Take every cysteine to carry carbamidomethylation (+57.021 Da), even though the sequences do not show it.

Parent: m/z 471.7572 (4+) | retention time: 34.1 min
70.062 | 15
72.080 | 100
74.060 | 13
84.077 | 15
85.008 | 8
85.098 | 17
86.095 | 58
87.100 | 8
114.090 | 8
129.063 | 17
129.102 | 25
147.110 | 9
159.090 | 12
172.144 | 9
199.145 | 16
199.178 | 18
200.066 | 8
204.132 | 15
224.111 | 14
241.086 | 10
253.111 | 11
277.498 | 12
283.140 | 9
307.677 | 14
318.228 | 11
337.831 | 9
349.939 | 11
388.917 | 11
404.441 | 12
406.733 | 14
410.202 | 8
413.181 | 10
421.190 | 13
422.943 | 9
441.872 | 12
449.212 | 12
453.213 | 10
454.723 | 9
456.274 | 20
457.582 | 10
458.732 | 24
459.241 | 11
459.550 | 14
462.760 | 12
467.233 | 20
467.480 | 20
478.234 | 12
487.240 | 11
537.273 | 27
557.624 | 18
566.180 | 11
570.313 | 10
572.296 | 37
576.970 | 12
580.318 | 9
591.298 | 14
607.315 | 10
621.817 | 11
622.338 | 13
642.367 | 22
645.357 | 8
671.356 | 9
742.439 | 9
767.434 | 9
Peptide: [Carbamyl]-LNSGKVVAVGPGATDRDGK
Assignment confidence: 50%
Not ruled out: LNSGK[Carbamyl]VVAVGPGATDRDGK 35%; other 15%
Too few site-determining ions to place the modification firmly.
From protein: Protein groES (L484_013551, W9R2W1); Residues: 36-54; Precursor neutral mass: 1883.000 Da
Peak assignments (best match):
- imm(P), 70.06
- imm(V), 72.08
- y1^2+, 74.06
- imm(L/I), 86.10
- imm(L/I) M+1, 87.10
- a1, 129.10
- y1, 147.11
- y4^3+, 159.09
- int. VV, 199.15
- y2, 204.13
- int. GPGA, 283.14
- b8^2+, 406.73
- y8^2+, 410.20
- b9^2+, 456.27
- y9^2+, 458.73
- y10-H2O^2+, 478.23
- y10^2+, 487.24
- y12^2+, 572.30
- y13^2+, 621.82
- b6, 642.37
- y14^2+, 671.36

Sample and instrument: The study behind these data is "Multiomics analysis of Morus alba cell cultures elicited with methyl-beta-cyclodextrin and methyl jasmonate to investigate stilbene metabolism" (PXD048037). The sample originates from Morus alba. Sample conditions: material: suspension culture cells; extract: total protein, phenol extraction, tryptic digest. Protein digestion was performed with trypsin. For these measurements the instrument was 6550 iFunnel Q-TOF LC/MS and fragmentation was done by CID.